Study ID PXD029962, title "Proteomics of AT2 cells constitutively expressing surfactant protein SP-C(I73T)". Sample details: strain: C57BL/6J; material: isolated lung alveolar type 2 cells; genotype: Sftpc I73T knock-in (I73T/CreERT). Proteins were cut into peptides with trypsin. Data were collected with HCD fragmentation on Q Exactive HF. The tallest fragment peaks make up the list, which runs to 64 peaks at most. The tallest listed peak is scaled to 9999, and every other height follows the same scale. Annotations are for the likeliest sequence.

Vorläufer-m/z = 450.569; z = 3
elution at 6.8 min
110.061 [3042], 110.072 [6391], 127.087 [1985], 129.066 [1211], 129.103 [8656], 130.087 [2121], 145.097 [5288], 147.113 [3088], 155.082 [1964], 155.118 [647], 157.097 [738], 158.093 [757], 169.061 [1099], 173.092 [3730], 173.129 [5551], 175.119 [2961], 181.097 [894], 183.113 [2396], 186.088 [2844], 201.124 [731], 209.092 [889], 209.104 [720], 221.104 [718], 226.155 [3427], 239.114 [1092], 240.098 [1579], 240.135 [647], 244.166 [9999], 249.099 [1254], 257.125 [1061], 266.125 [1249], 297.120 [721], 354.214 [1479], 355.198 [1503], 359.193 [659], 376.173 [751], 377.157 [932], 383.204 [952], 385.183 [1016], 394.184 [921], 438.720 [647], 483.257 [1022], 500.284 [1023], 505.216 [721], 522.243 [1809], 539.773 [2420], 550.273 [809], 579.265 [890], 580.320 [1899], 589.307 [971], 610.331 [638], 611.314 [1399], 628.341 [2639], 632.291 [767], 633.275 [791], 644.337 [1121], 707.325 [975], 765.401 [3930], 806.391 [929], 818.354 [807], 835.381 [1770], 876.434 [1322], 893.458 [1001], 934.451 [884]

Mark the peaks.
110.072: imm H, 129.103: y1-H2O, 130.087: y1-NH3, 145.097: a2, 147.113: y1, 155.082: b2-H2O, 157.097: int VG, 158.093: int GQ-CO, 173.092: b2, 173.129: int TV-CO, 183.113: int TV-H2O, 186.088: int GQ, 201.124: int TV, 226.155: y2-H2O, 244.166: y2, 257.125: int QQ, 266.125: int QH, 354.214: y3-H2O, 355.198: y3-NH3, 383.204: y6 2+, 385.183: int QQQ, 394.184: int QQH, 438.720: y7-NH3 2+, 483.257: y4-NH3, 500.284: y4, 522.243: int QQHQ, 539.773: y9 2+, 589.307: y10 2+, 611.314: y5-NH3, 628.341: y5, 765.401: y6, 876.434: y7-NH3, 893.458: y7

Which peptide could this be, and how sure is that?
1. ATVGQQHQQQPK: almost certain

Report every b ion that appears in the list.
b2.

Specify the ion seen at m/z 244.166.
Identity of m/z 244.166: y2 - the last 2 residues (PK), charge 1+.